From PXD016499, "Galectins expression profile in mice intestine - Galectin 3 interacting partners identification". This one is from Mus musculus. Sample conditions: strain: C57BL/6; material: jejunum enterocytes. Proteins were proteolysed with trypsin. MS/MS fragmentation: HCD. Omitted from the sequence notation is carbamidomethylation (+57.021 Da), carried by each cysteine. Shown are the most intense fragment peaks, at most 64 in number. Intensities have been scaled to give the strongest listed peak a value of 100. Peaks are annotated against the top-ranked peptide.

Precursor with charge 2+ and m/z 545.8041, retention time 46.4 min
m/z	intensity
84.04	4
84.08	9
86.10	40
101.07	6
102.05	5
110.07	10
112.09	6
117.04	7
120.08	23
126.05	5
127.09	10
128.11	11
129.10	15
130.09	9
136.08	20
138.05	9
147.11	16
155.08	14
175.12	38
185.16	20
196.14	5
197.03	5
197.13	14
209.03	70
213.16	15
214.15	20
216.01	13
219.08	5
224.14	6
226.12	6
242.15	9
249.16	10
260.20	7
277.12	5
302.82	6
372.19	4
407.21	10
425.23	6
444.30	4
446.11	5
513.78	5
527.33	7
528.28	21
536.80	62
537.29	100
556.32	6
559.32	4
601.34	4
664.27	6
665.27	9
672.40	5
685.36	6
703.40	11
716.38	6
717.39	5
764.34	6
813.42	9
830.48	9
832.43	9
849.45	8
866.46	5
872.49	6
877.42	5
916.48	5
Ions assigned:
175.12: y1+
444.30: y3+
849.45: y6+
425.23: y6++
242.15: b2+
916.48: b7+
556.32: y4-NH3+
685.36: y5-NH3+
832.43: y6-NH3+
224.14: b2-H2O+
372.19: b3-NH3+
101.07: a1+
214.15: a2+
536.80: precursor-H2O++
537.29: precursor-NH3++
277.12: internal-FE
84.04: immonium E-H2O
86.10: immonium L/I
102.05: immonium E
112.09: immonium R-NH3
120.08: immonium F
Candidate: QLFEELRR, probability 75%; or another sequence or form, probability 25%